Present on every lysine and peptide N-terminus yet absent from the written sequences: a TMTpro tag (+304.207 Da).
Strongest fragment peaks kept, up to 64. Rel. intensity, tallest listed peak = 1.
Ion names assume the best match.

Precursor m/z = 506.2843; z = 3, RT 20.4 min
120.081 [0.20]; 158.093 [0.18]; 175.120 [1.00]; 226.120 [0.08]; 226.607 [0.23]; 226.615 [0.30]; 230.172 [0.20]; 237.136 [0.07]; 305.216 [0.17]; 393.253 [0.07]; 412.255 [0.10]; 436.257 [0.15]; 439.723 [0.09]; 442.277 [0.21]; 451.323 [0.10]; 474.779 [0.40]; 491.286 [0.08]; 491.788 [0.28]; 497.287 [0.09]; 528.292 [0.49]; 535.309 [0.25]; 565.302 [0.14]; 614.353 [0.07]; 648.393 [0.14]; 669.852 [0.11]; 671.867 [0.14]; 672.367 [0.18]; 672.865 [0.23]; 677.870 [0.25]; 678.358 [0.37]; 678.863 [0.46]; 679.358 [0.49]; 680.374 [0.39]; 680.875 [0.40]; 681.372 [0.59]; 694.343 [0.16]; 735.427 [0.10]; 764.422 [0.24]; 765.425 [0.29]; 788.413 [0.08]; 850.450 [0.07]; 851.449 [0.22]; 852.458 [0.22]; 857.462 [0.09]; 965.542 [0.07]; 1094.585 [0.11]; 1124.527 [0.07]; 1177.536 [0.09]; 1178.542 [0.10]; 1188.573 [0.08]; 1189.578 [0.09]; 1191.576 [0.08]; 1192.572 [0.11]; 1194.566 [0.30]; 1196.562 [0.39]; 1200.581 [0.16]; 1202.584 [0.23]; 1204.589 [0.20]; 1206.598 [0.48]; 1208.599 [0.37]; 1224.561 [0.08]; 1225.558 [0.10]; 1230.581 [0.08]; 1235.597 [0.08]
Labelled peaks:
m/z 158.093: y1-NH3
m/z 175.120: y1
m/z 305.216: intact tag
m/z 412.255: y4^2+
m/z 436.257: b1
m/z 565.302: b2
m/z 614.353: b5^2+
m/z 671.867: b6^2+
m/z 672.367: b6^2+ 13C
m/z 672.865: b6^2+ 13C2
m/z 694.343: b3
Best candidate: MEETKDR
Chance of being right: 90%
Alternatives: none
Explained intensity: 19% | Backbone bonds with an ion: 5 of 6 | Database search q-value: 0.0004 | Protein's organism: Mus musculus | Precursor neutral mass: 1515.831 Da | Residues whose order the peaks leave open: T4-K5

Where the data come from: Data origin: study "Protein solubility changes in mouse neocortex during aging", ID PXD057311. Species sampled: Mus musculus. Experimental condition: run type: fraction series; material: neocortex; fraction: basic pH fraction 54. Enzyme: trypsin. Instrument: Orbitrap Exploris 480; fragmentation: HCD.